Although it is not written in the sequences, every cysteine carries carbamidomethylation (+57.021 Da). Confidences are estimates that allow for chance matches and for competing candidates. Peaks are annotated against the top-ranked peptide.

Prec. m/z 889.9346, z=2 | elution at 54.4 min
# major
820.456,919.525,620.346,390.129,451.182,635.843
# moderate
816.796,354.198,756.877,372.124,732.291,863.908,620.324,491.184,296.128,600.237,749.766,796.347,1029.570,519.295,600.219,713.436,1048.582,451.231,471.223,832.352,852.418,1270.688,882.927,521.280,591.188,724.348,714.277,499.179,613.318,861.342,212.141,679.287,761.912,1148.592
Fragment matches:
519.295 y4
620.346 y5
820.456 y7
919.525 y8
732.291 b6
1029.570 y9-18
714.277 b6-18
796.347 b7-64
Likeliest peptide: EEM[Oxidation]TKN[Ammonia-loss]QVSLTCLVK (prob. 0.30); alternatively something else (prob. 0.70)
Observed mass: 1777.855 Da

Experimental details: Digestion protease: trypsin. The instrument used was Q Exactive.